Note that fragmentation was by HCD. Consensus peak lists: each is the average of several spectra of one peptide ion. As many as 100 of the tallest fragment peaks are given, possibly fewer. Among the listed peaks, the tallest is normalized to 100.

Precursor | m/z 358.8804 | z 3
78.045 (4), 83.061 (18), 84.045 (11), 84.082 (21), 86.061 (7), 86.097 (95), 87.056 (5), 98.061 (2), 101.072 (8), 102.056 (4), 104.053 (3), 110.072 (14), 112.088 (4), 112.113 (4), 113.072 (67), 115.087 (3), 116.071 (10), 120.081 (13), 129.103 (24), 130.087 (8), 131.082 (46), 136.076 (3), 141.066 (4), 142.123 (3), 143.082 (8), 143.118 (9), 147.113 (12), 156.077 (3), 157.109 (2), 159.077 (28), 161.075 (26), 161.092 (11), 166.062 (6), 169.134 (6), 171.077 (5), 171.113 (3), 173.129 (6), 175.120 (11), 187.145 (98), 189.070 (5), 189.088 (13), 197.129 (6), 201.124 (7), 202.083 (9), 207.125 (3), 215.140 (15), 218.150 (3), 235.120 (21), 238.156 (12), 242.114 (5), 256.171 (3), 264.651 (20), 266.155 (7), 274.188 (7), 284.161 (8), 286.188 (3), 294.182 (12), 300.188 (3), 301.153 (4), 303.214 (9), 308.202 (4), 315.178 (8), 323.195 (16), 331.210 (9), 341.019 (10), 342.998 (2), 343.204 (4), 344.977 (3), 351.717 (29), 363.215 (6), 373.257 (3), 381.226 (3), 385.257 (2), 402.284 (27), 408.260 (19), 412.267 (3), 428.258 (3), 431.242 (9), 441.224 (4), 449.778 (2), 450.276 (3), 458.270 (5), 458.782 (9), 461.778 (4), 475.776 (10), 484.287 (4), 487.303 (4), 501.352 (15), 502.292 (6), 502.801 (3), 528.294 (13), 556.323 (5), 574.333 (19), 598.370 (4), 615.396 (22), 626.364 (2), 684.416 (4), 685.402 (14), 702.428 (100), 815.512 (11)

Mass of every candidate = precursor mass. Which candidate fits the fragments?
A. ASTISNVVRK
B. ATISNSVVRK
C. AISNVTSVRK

It is A, ASTISNVVRK. Per candidate, the matched b and y ions number 12 for A, 7 for B and 4 for C.

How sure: very high
Peaks accounted for:
imm. K-NH3 84.082
imm. L/I 86.097
imm. N 87.056
imm. R-NH3 112.088
y1-H2O 129.103
y1-NH3 130.087
a2 131.082
b2-H2O 141.066
y1 147.113
b2 159.077
int ST-CO 161.092
int ST-H2O 171.077
int IS-CO 173.129
int TI-CO 187.145
int ST 189.088
int TI-H2O 197.129
int IS 201.124
int SN 202.083
int TI 215.140
b3-H2O 242.114
y2-NH3 286.188
int SNV 301.153
y2 303.214
y5^2+ 308.202
y6-NH3^2+ 343.204
y6^2+ 351.717
y3-NH3 385.257
y3 402.284
y7^2+ 408.260
y8-H2O^2+ 449.778
y8-H2O^2+ iso1 450.276
y8^2+ 458.782
y4 501.352
y5-NH3 598.370
y5 615.396
y6-H2O 684.416
y6-NH3 685.402
y6 702.428
y7 815.512